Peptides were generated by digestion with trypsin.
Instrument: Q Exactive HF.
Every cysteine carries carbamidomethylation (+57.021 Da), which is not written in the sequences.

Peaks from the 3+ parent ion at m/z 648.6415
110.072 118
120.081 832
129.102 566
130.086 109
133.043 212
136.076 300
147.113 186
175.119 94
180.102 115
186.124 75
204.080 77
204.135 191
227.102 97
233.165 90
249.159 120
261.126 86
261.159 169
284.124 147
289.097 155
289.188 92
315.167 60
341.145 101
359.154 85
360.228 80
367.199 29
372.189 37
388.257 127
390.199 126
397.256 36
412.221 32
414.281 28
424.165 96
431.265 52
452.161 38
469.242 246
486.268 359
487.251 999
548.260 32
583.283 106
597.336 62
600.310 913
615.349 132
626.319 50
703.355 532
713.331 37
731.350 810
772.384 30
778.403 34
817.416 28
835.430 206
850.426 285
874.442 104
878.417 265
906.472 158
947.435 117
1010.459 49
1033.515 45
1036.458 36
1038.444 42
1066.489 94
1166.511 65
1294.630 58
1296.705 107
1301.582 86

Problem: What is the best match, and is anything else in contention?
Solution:
1. RITDNMFCAGYKPGEGK: 99%

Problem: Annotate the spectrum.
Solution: y5 487.251, b5 600.310, F immonium 120.081, b6 731.350, y1-H2O 129.102, a6 703.355, b4 486.268, Y immonium 136.076, a7 850.426, b7 878.417, b4-NH3 469.242, C(cam) immonium 133.043, y8 835.430, y2 204.135, y1 147.113, y9 906.472, internal CAG 289.097, internal PGE 284.124, y6 615.349, y4 390.199, y1-NH3 130.086, b5-NH3 583.283, internal PGEG 341.145, y10 1066.489, b3^2 186.124, b10 1166.511, y6-H2O 597.336, y3-H2O 315.167, a8 1010.459, b8 1038.444, internal CAGY 452.161, y4-H2O 372.189, y7 778.403, internal KPGE 412.221, y8-H2O 817.416

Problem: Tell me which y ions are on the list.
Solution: y1, y2, y4, y5, y6, y7, y8, y9 and y10.